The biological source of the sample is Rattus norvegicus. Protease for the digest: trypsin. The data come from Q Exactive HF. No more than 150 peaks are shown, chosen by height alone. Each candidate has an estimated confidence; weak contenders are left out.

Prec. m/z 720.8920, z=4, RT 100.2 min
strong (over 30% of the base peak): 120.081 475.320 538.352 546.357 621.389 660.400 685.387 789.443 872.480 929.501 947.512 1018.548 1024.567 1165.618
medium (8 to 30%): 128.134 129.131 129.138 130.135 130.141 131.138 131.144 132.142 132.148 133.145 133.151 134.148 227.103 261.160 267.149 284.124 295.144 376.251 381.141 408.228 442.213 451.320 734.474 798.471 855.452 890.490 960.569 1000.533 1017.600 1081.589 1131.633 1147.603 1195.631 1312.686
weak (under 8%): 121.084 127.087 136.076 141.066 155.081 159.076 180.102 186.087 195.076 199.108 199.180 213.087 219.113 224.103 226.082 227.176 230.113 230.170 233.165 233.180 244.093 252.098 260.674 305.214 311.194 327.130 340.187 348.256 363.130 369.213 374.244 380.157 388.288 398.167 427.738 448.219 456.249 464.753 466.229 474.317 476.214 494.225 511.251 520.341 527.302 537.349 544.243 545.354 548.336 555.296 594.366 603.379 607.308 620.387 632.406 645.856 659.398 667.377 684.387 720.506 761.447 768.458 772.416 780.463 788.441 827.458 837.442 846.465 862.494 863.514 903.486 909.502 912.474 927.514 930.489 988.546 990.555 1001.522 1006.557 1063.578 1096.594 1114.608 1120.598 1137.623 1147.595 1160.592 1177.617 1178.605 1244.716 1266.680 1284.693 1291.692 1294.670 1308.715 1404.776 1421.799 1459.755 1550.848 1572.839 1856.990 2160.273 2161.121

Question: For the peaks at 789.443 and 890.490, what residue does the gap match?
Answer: The gap equals 101.047 and corresponds to threonine (T), which has a residue mass of 101.048.

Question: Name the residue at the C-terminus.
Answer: Lysine, K.

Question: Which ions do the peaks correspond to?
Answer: y1 at 451.320, y2 at 538.352, y3 at 685.387, y4 at 798.471, y5 at 927.514, y6 at 1024.567, y7 at 1081.589, y8 at 1195.631, y9 at 1308.715, y10 at 1421.799, b1 at 376.251, b2 at 475.320, b3 at 546.357, b4 at 660.400, b5 at 789.443, b6 at 890.490, b7 at 947.512, b8 at 1018.548, b9 at 1165.618, b10 at 1312.686, b11 at 1459.755, b12 at 1572.839, b15 at 1856.990, y2-H2O at 520.341, y2-H2O++ at 260.674, y3-CH4SO at 621.389, y3-H2O at 667.377, y4-CH4SO at 734.474, y4-H2O at 780.463, y5-CH4SO at 863.514, y5-H2O at 909.502, y6-CH4SO at 960.569, y6-H2O at 1006.557, y7-H2O at 1063.578, y8-CH4SO at 1131.633, y8-H2O at 1177.617, y8-NH3 at 1178.605, y9-CH4SO at 1244.716, y9-NH3 at 1291.692, y9-H2O++ at 645.856, y10-NH3 at 1404.776, y11-H2O at 1550.848, b5-NH3 at 772.416, b6-H2O at 872.480, b7-H2O at 929.501, b7-NH3 at 930.489, b8-H2O at 1000.533, b8-NH3 at 1001.522, b9-H2O at 1147.603, b10-H2O at 1294.670, a1 at 348.256, a4 at 632.406, a5 at 761.447, a6 at 862.494, a8 at 990.555, a9 at 1137.623, a10 at 1284.693, GP-CO internal at 127.087, TG-H2O internal at 141.066, GP internal at 155.081, TG internal at 159.076, AN internal at 186.087, PE-CO internal at 199.108, LI-CO internal at 199.180, AF internal at 219.113, NE-H2O internal at 226.082, PE internal at 227.103, LI internal at 227.176, TGA internal at 230.113, FL-CO internal at 233.165, NE internal at 244.093, FL internal at 261.160, FF-CO internal at 267.149, GPE internal at 284.124, FF internal at 295.144, PEI internal at 340.187, FLI internal at 374.244, NGPE internal at 398.167, FFL internal at 408.228, FFF internal at 442.213, FFFL internal at 555.296, imm. F at 120.081, cleaved tag at 305.214, reporter ion at 128.134, reporter ion at 129.131, reporter ion at 129.138, reporter ion at 130.135, reporter ion at 130.141, reporter ion at 131.138, reporter ion at 131.144, reporter ion at 132.142, reporter ion at 132.148, reporter ion at 133.145, reporter ion at 133.151, reporter ion at 134.148, imm. F isotope at 121.084

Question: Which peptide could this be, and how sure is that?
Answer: (+304.21)-AVANETGAFFFLINGPEIM(+15.99)SK(+304.21) [high]

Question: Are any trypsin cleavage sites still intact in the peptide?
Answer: It has none.

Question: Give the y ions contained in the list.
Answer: y1, y2, y3, y4, y5, y6, y7, y8, y9 and y10.

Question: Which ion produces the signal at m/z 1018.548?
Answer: Assignment for m/z 1018.548: b8, i.e. the first 8 residues (AVANETGA), charge 1+.

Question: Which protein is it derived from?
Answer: Transitional endoplasmic reticulum ATPase (Vcp, P46462), residues 257 to 277.